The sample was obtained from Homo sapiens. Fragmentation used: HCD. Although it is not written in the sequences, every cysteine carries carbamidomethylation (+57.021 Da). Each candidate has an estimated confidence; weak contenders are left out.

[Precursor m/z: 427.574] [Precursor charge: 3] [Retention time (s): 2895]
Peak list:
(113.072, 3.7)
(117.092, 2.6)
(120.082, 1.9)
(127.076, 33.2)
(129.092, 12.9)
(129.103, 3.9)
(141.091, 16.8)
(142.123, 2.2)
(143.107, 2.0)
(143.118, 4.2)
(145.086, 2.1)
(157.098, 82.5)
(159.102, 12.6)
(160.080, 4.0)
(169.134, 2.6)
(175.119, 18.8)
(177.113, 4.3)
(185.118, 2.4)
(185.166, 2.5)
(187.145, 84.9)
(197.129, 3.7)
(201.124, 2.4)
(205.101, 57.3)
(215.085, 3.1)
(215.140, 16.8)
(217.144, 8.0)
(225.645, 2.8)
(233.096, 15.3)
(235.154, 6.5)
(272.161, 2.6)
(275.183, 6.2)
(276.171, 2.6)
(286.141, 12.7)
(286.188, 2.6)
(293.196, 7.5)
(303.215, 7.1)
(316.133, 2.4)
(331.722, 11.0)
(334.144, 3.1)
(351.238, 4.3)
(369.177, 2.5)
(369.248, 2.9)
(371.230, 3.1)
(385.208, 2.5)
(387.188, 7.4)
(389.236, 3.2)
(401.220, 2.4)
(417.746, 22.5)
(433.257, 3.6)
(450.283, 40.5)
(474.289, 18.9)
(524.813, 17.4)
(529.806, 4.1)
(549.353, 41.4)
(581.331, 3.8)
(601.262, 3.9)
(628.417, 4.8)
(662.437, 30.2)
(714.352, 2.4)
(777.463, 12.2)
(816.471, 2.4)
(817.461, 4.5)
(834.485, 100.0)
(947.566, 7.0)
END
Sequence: TMTLGDIVFKR - 99%
Intensity explained: 70%; Bond coverage: 9 of 10; Taxon: Homo sapiens; Stretches of unproven order: T1-M2
Ion assignments: 175.119 (y1), 303.215 (y2), 450.283 (y3), 225.645 (y3 2+), 549.353 (y4), 275.183 (y4 2+), 662.437 (y5), 331.722 (y5 2+), 777.463 (y6), 389.236 (y6 2+), 834.485 (y7), 417.746 (y7 2+), 947.566 (y8), 474.289 (y8 2+), 524.813 (y9 2+), 233.096 (b2), 334.144 (b3), 286.188 (y2-NH3), 433.257 (y3-NH3), 816.471 (y7-H2O), 817.461 (y7-NH3), 581.331 (y10-H2O 2+), 215.085 (b2-H2O), 316.133 (b3-H2O), 601.262 (b6-H2O), 714.352 (b7-H2O), 205.101 (a2), 187.145 (int(TL-CO)), 197.129 (int(TL-H2O)), 215.140 (int(TL)), 272.161 (int(TLG)), 276.171 (int(FK)), 286.141 (int(LGD)), 385.208 (int(GDIV)), 387.188 (int(TLGD)), 120.082 (imm F)